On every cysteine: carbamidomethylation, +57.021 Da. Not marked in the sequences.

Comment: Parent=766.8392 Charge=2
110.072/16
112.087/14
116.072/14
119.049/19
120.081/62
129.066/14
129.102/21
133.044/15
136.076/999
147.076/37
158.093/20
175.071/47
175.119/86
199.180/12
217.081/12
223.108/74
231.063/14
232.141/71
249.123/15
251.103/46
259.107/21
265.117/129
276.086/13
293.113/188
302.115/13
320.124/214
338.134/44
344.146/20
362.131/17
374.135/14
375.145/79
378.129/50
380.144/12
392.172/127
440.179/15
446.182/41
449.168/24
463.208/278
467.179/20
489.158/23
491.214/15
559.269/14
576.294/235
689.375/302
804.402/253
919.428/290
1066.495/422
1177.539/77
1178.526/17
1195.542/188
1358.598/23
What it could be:
  SSYEFDDLLACGR 99%
PTMs: only the fixed ones
Monoisotopic mass: 1531.6613 Da
Precursor neutral mass: 1531.664 Da
Order not shown by the fragments: none
Annotation: {"112.09": "R-NH3 immonium", "120.08": "F immonium", "133.04": "C(cam) immonium", "136.08": "Y immonium", "147.08": "a2", "158.09": "y1-NH3", "175.07": "b2", "175.12": "y1", "223.11": "int. SY-CO", "231.06": "int. DD", "232.14": "y2", "251.10": "int. SY", "265.12": "int. YE-CO", "293.11": "int. YE", "320.12": "b3-H2O", "338.13": "b3", "344.15": "int. DDL", "375.15": "y3-NH3", "378.13": "int. FDD", "380.14": "int. SYE", "392.17": "y3", "440.18": "int. YEF", "446.18": "y4-NH3", "449.17": "b4-H2O", "463.21": "y4", "467.18": "b4", "491.21": "int. FDDL", "559.27": "y5-NH3", "576.29": "y5", "689.38": "y6", "804.40": "y7", "919.43": "y8", "1066.50": "y9", "1177.54": "y10-H2O", "1178.53": "y10-NH3", "1195.54": "y10", "1358.60": "y11"}

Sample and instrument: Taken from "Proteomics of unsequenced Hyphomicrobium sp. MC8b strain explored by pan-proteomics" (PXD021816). Material from Hyphomicrobium sp. MC8b was analysed. Experimental condition: strain: MC8b; material: cells; medium: mineral minimal medium; time: exponential phase; genome: PRJEB40967. Digestion enzyme: trypsin. Recorded on Q Exactive HF.